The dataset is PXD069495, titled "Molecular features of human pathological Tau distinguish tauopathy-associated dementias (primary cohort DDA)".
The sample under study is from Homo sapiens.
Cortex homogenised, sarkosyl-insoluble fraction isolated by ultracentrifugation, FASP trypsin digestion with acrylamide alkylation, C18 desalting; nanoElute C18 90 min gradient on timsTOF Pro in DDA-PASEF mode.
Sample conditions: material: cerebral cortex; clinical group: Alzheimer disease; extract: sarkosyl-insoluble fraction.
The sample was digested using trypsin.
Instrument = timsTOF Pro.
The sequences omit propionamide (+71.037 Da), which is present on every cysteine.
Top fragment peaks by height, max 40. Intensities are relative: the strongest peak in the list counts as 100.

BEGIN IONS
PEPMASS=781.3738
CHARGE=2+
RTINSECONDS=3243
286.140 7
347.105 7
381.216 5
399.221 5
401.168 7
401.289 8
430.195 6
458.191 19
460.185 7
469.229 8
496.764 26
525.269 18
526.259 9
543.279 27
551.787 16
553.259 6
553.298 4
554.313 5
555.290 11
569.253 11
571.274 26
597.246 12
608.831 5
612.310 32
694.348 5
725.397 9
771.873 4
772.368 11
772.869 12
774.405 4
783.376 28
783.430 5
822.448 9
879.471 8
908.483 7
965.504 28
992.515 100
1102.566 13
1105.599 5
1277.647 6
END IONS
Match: CGDIHGQYTDLLR
Assignment confidence: confident, 99%
Formula: C66H104N20O22S
Theoretical neutral mass: 1560.7355 Da
Bond coverage: 6 of 12
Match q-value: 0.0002
From protein: Serine/threonine-protein phosphatase PP1-beta catalytic subunit (PPP1CB, P62140)
Residues: 61-73
Observed mass: 1560.733 Da
Residues the ladder does not order: G2-D3, Q7-D10, L11-R13
Ions assigned: 286.140 GDI internal, 347.105 b(3), 401.289 y(3), 460.185 b(4), 543.279 y(9)-NH3^2, 551.787 y(9)^2, 569.253 a(5), 597.246 b(5), 694.348 y(12)^2, 772.368 p-H2O^2, 772.869 p-NH3^2, 908.483 y(7), 965.504 y(8), 1102.566 y(9)